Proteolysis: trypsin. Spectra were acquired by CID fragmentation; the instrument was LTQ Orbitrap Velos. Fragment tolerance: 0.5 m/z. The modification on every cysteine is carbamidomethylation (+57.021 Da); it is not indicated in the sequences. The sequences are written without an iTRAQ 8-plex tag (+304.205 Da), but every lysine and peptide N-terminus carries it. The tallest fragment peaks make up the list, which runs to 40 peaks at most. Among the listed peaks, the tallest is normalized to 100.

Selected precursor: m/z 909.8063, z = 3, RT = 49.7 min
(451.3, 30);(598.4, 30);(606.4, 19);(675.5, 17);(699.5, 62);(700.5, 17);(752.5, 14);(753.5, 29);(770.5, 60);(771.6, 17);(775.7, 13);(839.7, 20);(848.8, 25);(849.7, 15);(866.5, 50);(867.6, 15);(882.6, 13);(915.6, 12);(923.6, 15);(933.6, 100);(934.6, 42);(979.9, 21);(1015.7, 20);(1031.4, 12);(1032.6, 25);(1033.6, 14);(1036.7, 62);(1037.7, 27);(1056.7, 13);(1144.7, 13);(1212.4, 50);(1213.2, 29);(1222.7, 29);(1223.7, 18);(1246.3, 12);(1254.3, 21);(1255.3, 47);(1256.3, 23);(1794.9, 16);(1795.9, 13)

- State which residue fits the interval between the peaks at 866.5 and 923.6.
  That is a gap of 57.1, so it matches glycine (G) (residue mass 57.0).

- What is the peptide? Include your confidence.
  TSIM[Oxidation]LGLGETDEQVYATM[Oxidation]K (prob. 0.99)

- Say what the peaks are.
  y1 451.3; y2 598.4; b3 606.4; y3 699.5; y3 isotope 700.5; y4-H2O 752.5; y10^2+ or b4 753.5; y4 770.5; y4 isotope 771.6; b12-H2O^2+ 775.7; b13-H2O^2+ 839.7; b13^2+ 848.8; b5 866.5; b5 isotope 867.6; y5-H2O 915.6; b6 923.6; y5 933.6; y5 isotope 934.6; y6 1032.6; y6 isotope 1033.6; b7 1036.7; b7 isotope 1037.7; b17-H2O^2+ 1056.7; b9 1222.7; b9 isotope 1223.7; b14 1794.9; b14 isotope 1795.9

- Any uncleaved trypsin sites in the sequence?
  The peptide contains none.